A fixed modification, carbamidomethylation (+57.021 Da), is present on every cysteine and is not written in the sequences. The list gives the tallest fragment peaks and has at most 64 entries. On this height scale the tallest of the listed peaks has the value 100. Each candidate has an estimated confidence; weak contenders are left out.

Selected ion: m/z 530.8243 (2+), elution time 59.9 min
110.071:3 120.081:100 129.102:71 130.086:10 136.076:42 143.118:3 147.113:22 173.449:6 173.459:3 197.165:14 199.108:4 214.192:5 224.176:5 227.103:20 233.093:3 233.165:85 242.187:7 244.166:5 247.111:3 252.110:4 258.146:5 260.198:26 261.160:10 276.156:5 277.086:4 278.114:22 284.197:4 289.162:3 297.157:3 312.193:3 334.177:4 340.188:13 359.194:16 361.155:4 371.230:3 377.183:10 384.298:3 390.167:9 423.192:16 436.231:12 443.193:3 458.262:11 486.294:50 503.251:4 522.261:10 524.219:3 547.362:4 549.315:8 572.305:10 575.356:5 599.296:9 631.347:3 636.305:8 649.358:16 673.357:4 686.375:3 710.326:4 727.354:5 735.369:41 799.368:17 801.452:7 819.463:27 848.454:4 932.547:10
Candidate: KIGIYPEIK, probability 0.99
Mods: none
Mass error: +1.1 ppm
Intensity explained: 42%
Cleavages seen: 6 of 8
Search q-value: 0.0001
Protein match: glycerophosphodiester phosphodiesterase (glpQ, D5REY0)
Position in protein: 159-167
Measured neutral mass: 1059.634 Da
Order not shown by the fragments: G3-I4, P6-E7
Fragment ions: 129.102 -> y1-H2O; 130.086 -> y1-NH3; 136.076 -> imm Y; 147.113 -> y1; 214.192 -> a2; 224.176 -> b2-H2O; 242.187 -> b2; 260.198 -> y2; 284.197 -> internal-IGI; 334.177 -> internal-GIY; 340.188 -> internal-PEI; 371.230 -> y3-H2O; 390.167 -> internal-YPE; 458.262 -> y8-NH3²⁺; 486.294 -> y4; 503.251 -> internal-IYPE; 547.362 -> a5; 575.356 -> b5; 631.347 -> y5-H2O; 649.358 -> y5; 801.452 -> b7; 819.463 -> y7; 932.547 -> y8
Likely co-fragmented peptide: FIYNVM(ox)EK, charge 2, m/z 530.26; its peaks: 261.160 -> b2; 276.156 -> y2; 423.192 -> y3; 522.261 -> y4; 636.305 -> y5; 799.368 -> y6

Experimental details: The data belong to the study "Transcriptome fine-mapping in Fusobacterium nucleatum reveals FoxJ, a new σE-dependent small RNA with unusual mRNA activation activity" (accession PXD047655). The sample originates from Fusobacterium nucleatum subsp. nucleatum ATCC 23726. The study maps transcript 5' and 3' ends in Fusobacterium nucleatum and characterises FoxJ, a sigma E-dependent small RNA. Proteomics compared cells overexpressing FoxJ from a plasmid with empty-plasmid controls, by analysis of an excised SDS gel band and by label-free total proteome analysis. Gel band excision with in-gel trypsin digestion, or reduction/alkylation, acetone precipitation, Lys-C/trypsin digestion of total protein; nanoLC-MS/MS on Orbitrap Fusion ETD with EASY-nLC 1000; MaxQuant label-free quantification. Conditions of this sample: strain: ATCC 23726; material: cells; genome: NZ_CP028109.1. Cleavage enzyme: trypsin. The instrument in this experiment was Orbitrap Fusion; ions were fragmented by HCD.